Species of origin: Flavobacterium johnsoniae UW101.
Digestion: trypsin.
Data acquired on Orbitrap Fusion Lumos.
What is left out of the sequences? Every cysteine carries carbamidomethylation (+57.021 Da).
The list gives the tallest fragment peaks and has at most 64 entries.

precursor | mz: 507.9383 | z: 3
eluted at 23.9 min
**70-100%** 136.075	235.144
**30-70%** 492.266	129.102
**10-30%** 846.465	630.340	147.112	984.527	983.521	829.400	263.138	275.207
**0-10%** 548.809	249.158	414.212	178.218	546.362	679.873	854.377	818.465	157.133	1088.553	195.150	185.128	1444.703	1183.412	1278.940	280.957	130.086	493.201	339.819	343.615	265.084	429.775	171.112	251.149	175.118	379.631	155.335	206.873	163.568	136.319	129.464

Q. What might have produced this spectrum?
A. YVYIHNADGTIKK
Confidence: confident
Close rivals: none

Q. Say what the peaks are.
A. [(129.10, "y1-H2O+"), (130.09, "y1-NH3+"), (136.08, "Y immonium"), (147.11, "y1+"), (235.14, "a2+"), (251.15, "internal-IH"), (263.14, "b2+"), (275.21, "y2+"), (414.21, "internal-YIH"), (492.27, "y9++"), (546.36, "y5+"), (548.81, "y10++"), (630.34, "y11++"), (679.87, "y12++"), (846.47, "y8+"), (983.52, "y9+"), (984.53, "y9+ M+1")]

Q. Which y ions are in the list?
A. y1, y2, y5, y8, y9, y10, y11 and y12.

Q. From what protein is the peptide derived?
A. Hypothetical lipoprotein (Fjoh_1896, A5FIN7), residues 126 to 138.

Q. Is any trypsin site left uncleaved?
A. 1, on the C-terminal side of K12.

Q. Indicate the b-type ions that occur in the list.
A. b2.